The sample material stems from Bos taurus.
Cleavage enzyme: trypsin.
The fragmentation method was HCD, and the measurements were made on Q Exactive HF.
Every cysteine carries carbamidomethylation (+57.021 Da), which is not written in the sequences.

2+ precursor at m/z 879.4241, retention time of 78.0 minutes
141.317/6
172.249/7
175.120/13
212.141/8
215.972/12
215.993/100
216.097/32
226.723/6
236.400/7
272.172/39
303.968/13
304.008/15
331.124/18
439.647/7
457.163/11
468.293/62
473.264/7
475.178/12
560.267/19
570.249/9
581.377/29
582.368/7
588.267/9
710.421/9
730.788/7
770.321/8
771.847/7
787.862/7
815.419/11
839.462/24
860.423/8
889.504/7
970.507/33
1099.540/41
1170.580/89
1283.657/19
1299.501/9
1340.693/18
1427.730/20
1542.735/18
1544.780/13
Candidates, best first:
1. SQDSGIAEMEELPVPR 99%
PTMs: none | Molecular formula: C73H120N20O28S | Explained intensity: 67% | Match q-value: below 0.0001 | Order not fixed by the main ion series: S1-Q2, P13-V14
Assigned peaks:
175.120 y1
216.097 b2
272.172 y2
331.124 b3
457.163 b5-H2O
468.293 y4
475.178 b5
560.267 a6
570.249 b6-H2O
581.377 y5
588.267 b6
710.421 y6
770.321 b8-H2O
839.462 y7
970.507 y8
1099.540 y9
1170.580 y10
1283.657 y11
1340.693 y12
1427.730 y13
1542.735 y14